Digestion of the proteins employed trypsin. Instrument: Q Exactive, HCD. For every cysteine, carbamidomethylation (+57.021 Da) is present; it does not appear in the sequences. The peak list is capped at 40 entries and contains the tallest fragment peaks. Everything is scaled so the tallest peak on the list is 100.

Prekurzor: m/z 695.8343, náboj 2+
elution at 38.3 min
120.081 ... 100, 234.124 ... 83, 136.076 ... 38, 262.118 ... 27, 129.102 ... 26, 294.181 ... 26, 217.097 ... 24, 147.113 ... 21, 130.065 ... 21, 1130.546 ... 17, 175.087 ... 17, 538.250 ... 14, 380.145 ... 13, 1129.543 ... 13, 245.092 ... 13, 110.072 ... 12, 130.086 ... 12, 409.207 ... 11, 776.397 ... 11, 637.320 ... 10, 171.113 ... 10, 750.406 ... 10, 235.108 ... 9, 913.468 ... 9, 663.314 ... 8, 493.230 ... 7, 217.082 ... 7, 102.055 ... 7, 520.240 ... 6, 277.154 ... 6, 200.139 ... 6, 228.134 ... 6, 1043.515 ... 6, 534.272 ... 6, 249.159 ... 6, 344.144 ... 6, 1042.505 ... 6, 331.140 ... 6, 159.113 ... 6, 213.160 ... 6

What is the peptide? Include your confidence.
NFSEYLVEDFK
Probability: 0.99

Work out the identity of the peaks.
102.055 immonium E
120.081 immonium F
129.102 y(1)-H2O
130.086 y(1)-NH3
136.076 immonium Y
147.113 y(1)
213.160 LV internal
217.082 SE internal
217.097 FS-H2O internal
234.124 a(2)
235.108 FS internal
245.092 b(2)-NH3
262.118 b(2)
277.154 y(2)-NH3
294.181 y(2)
331.140 b(3)-H2O
344.144 VED internal
380.145 SEY internal
409.207 y(3)
493.230 SEYL internal
520.240 y(4)-H2O
538.250 y(4)
637.320 y(5)
750.406 y(6)
913.468 y(7)
1042.505 y(8)
1043.515 y(8) isotope
1129.543 y(9)
1130.546 y(9) isotope